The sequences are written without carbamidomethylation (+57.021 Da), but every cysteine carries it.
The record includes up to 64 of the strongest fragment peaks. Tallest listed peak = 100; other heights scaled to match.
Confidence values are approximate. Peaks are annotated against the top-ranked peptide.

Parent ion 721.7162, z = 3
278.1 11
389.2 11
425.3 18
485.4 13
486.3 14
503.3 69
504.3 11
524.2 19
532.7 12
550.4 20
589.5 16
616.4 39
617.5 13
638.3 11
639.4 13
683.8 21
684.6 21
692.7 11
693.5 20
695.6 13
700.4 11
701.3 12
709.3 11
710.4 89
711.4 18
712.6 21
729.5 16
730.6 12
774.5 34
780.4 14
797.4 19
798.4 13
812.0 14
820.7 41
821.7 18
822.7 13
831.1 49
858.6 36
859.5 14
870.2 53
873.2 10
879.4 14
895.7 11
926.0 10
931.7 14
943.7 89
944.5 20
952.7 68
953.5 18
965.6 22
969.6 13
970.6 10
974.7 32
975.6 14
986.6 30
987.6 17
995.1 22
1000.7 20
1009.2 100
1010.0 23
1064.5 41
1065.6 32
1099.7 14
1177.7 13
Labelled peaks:
m/z 389.2: y3 +EIK
m/z 503.3: y4 +N
m/z 616.4: y5 +L
m/z 729.5: y6 +L
m/z 858.6: y7 +E
m/z 986.6: y8 +Q
m/z 1099.7: y9 +I
m/z 550.4: y9++
m/z 820.7: y15++
m/z 870.2: y16++ +V
m/z 943.7: y17++ +F
m/z 1000.7: y18++ +N
m/z 278.1: b2 +YN
m/z 425.3: b3 +F
m/z 524.2: b4 +V
m/z 639.4: b5 +D
m/z 710.4: b6 +A
m/z 797.4: b7 +S
m/z 965.6: b9 +PA
m/z 1064.5: b10 +V
m/z 1177.7: b11 +I
m/z 589.5: b11++
m/z 774.5: b14++ +QEL
m/z 831.1: b15++ +L
m/z 952.7: b17++ +NE
m/z 1009.2: b18++ +I
m/z 485.4: y4-H2O
m/z 486.3: y4-NH3
m/z 969.6: y8-NH3
m/z 504.3: y4 isotope
m/z 617.5: y5 isotope
m/z 711.4: b6 isotope
m/z 859.5: y7 isotope
m/z 987.6: y8 isotope
m/z 1065.6: b10 isotope
Best match: YNFVDASPAVIQELLNEIK
Est. probability: 99%
Modified residues: none; Elemental formula: C99H155N23O31; Precursor error: +0.4 ppm; Matched intensity: 71%; Backbone bonds with an ion: 17 of 18; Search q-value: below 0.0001; Source protein: UspA domain-containing protein (A0A8W8MRT0); Residues: 45-63; Protein's organism: Magallana gigas

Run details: The sample material stems from Magallana gigas. The sample: material: gill mitochondria; extract: phosphoprotein-enriched mitochondrial proteins. Digestion enzyme: trypsin. Fragmentation type: CID. MS2 resolution: low (0.5 m/z tolerance).